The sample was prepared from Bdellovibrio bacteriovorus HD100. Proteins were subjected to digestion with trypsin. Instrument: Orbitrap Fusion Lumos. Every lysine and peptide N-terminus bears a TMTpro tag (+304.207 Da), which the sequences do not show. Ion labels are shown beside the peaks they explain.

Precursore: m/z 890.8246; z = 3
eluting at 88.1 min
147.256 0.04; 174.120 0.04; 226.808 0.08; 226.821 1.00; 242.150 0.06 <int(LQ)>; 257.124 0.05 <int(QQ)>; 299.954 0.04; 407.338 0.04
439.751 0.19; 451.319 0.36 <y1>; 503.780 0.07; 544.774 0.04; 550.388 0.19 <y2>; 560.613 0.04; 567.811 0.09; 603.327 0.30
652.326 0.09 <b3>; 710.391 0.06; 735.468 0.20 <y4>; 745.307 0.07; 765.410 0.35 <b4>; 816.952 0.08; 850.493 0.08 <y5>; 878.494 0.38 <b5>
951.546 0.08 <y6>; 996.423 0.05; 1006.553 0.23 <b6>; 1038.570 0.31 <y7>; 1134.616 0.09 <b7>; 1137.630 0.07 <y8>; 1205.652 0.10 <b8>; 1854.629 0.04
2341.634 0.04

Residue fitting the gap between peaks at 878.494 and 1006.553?
The spacing of 128.059 matches glutamine (Q), whose residue mass is 128.059.

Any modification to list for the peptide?
None.

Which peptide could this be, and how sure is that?
EMSLLQQALTNVSTDGQVK
Posterior probability: 99%

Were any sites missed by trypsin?
There are none.

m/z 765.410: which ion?
Assignment for m/z 765.410: b4, i.e. the first 4 residues (EMSL), charge 1+.